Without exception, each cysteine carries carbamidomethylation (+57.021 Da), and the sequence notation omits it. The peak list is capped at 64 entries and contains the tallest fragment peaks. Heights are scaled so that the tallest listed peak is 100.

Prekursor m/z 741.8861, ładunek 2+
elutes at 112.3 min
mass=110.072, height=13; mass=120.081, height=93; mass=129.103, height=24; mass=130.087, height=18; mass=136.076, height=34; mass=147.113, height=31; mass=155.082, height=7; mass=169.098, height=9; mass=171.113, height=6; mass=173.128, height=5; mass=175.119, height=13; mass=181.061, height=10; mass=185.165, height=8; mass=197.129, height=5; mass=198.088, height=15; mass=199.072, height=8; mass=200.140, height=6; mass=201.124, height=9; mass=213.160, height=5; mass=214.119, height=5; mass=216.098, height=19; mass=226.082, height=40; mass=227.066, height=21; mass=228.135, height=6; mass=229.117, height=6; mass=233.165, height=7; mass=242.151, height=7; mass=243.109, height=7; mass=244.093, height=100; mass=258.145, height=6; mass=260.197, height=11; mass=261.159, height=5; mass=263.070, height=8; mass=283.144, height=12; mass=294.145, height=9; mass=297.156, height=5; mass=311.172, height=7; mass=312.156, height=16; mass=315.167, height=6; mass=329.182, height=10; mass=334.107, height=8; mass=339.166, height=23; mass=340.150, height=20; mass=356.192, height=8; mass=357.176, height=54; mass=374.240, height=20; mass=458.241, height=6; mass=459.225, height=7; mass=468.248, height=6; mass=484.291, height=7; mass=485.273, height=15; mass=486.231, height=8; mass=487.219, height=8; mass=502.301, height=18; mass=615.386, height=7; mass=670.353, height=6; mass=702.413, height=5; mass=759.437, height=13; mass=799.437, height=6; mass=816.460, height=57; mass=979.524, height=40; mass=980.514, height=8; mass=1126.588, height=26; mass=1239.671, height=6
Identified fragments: [(147.11, "y1+"), (260.20, "y2+"), (374.24, "y3+"), (502.30, "y4+"), (615.39, "y5+"), (702.41, "y6+"), (759.44, "y7+"), (816.46, "y8+"), (979.52, "y9+"), (1126.59, "y10+"), (1239.67, "y11+"), (244.09, "b2+"), (357.18, "b3+"), (129.10, "y1-H2O+"), (130.09, "y1-NH3+"), (484.29, "y4-H2O+"), (485.27, "y4-NH3+"), (799.44, "y8-NH3+"), (226.08, "b2-H2O+"), (227.07, "b2-NH3+"), (339.17, "b3-H2O+"), (340.15, "b3-NH3+"), (486.23, "b4-H2O+"), (487.22, "b4-NH3+"), (216.10, "a2+"), (329.18, "a3+"), (173.13, "internal SI-CO"), (200.14, "internal NL-CO"), (201.12, "internal SI"), (228.14, "internal NL"), (229.12, "internal DI"), (233.17, "internal IF-CO"), (242.15, "internal IQ"), (243.11, "internal QN"), (258.15, "internal GSI"), (261.16, "internal IF"), (315.17, "internal GGSI"), (356.19, "internal IQN"), (120.08, "F immonium"), (136.08, "Y immonium")]
Assignment: QDIFYGGSIQNLK
Reliability: near certain
Calculated mass: 1481.7514 Da
Mass error: +4.2 ppm
Intensity explained: 80%
Bond coverage: 11 of 12
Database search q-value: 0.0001
Protein match: MFS domain-containing protein (mct-4, H2L0E6)
Position in protein: 415-427

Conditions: Species in the dataset: Caenorhabditis elegans and Homo sapiens. Digest: trypsin. Instrument: Q Exactive HF, HCD.